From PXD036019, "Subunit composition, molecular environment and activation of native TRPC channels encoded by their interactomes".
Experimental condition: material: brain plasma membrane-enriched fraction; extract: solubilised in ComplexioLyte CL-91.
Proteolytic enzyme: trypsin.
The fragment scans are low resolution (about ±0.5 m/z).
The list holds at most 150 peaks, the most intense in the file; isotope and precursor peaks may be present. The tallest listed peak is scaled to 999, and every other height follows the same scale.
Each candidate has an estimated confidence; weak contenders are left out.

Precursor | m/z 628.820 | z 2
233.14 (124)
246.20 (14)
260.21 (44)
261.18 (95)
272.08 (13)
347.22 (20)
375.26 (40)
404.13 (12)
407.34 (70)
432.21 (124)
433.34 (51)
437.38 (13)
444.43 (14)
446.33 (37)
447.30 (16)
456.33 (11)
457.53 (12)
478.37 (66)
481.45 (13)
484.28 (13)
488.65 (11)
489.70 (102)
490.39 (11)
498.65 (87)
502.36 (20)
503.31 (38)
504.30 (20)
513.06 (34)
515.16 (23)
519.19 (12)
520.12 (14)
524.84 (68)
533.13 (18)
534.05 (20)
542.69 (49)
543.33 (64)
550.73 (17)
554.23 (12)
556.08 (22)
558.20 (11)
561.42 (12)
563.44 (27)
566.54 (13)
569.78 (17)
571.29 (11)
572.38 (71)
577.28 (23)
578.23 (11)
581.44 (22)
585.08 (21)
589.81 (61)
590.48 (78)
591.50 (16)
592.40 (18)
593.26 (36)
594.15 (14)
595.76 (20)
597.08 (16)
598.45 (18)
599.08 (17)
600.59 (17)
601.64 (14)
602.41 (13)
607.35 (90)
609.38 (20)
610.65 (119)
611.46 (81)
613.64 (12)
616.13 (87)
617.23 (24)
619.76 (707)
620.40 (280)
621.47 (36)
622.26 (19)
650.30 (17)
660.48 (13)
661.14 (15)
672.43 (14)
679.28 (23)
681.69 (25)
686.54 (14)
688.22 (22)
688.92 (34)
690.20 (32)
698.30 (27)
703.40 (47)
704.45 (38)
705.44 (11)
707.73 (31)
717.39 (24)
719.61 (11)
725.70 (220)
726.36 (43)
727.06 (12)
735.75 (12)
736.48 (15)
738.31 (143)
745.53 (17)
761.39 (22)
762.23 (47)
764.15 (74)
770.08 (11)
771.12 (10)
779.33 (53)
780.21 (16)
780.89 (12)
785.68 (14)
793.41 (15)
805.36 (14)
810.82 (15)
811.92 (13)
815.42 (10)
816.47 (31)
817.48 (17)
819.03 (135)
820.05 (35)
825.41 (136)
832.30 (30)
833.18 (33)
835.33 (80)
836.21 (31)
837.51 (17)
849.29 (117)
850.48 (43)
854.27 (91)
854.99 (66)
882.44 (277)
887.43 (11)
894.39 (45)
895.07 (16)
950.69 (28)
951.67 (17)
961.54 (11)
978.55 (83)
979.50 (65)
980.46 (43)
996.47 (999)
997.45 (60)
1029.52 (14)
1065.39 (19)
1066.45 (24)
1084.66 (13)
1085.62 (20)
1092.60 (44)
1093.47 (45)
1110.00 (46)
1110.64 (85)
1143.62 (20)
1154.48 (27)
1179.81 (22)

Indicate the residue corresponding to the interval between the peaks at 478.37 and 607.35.
Gap: 128.98 | Match: glutamate (E) | Residue mass: 129.04

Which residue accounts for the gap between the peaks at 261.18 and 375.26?
The residue mass of asparagine (N) is 114.04, which matches the gap of 114.08.

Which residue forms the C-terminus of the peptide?
The residue is lysine (K).

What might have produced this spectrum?
  LFNGSMEAFIK - 99%

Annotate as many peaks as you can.
260.21 y(2)
407.34 y(3)
478.37 y(4)
607.35 y(5)
738.31 y(6)
825.41 y(7)
882.44 y(8)
996.47 y(9)
498.65 y(9)++
261.18 b(2)
375.26 b(3)
432.21 b(4)
779.33 b(7)
997.45 b(9)
1110.64 b(10)
978.55 y(9)-H2O
489.70 y(9)-H2O++
761.39 b(7)-H2O
762.23 b(7)-NH3
832.30 b(8)-H2O
1092.60 b(10)-H2O
1093.47 b(10)-NH3
233.14 a(2)
619.76 prec-H2O++
780.21 b(7) iso1

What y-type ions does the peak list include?
y2, y3, y4, y5, y6, y7, y8 and y9.

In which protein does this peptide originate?
SLIT-ROBO Rho GTPase-activating protein 3 (Srgap3, Q812A2, Mus musculus), residues 503 to 513; the same sequence is also encoded elsewhere (other genes: 1).

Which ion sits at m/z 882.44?
The peak at m/z 882.44 is y(8): the last 8 residues (GSMEAFIK), charge 1+.

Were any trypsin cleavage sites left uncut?
None.